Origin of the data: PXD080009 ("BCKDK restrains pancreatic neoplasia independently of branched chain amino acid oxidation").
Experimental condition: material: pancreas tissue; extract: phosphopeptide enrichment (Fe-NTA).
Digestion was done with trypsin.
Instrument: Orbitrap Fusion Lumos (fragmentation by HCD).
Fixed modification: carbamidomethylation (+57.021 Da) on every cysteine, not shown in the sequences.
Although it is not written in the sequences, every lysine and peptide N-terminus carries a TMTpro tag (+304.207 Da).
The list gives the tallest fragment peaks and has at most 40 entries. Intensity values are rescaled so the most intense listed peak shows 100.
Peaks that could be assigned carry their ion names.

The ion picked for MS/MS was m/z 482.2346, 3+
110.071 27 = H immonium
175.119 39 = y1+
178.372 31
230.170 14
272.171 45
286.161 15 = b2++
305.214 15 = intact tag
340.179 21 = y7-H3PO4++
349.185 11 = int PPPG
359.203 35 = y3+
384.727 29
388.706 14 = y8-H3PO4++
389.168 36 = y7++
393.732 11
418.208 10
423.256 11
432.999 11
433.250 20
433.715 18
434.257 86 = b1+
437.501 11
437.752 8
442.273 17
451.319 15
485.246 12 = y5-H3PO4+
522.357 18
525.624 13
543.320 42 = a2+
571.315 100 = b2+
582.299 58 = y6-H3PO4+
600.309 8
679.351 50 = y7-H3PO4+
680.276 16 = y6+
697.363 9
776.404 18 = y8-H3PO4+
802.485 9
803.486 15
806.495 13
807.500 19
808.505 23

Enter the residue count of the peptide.
Residues: 10.

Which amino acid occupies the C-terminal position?
R (arginine).

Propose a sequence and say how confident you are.
- EHPPPGS[Phospho]PSR (0.98)

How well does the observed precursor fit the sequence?
Theoretical m/z 482.2350; mass error -0.9 ppm.

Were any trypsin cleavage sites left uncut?
None were missed.